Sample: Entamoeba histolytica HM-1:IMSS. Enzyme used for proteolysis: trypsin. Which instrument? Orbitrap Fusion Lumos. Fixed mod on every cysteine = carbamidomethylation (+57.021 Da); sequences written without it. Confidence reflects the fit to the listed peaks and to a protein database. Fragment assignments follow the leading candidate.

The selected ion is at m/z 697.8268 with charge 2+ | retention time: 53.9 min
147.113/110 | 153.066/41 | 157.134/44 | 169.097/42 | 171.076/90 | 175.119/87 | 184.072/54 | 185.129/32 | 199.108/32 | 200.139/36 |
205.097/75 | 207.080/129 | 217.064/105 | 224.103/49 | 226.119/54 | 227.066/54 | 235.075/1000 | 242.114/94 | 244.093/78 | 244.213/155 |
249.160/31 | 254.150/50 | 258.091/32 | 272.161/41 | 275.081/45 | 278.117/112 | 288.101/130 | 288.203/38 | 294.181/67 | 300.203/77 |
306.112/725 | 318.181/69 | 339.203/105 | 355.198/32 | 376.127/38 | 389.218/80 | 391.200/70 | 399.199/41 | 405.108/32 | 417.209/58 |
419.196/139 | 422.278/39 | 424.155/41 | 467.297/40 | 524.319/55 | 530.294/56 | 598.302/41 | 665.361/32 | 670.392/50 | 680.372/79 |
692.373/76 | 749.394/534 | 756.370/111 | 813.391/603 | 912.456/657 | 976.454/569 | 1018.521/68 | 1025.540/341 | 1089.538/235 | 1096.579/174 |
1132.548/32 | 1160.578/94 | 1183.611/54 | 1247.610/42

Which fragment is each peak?
- 175.12: y1+ +R
- 288.20: y2+ +L
- 598.30: y4+ +YM[+15.9949]
- 756.37: y6+ +GT
- 813.39: y7+ +G
- 976.45: y8+ +Y
- 1089.54: y9+ +L
- 1160.58: y10+ +A
- 1247.61: y11+ +S
- 235.08: b2+ +M[+15.9949]S
- 306.11: b3+ +A
- 419.20: b4+ +L
- 692.37: y6-CH4SO+
- 749.39: y7-CH4SO+
- 912.46: y8-CH4SO+
- 1025.54: y9-CH4SO+
- 1096.58: y10-CH4SO+
- 1183.61: y11-CH4SO+
- 171.08: b2-CH4SO+
- 217.06: b2-H2O+
- 242.11: b3-CH4SO+
- 288.10: b3-H2O+
- 355.20: b4-CH4SO+
- 207.08: a2+
- 278.12: a3+
- 391.20: a4+
- 157.13: int AL-CO
- 185.13: int AL
- 254.15: int SAL-H2O
- 272.16: int SAL

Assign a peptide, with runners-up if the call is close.
M[+15.9949]SALYGGTYM[+15.9949]LR
Assignment confidence: firm

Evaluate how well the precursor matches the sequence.
Calc. m/z 697.8258, error +1.5 ppm.

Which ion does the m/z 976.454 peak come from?
m/z 976.454: y8+, the last 8 residues (YGGTYMLR), charge 1+.

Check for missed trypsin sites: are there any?
Count: 0.

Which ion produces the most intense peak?
At m/z 235.075: b2+, corresponding to the first 2 residues (MS), charge 1+.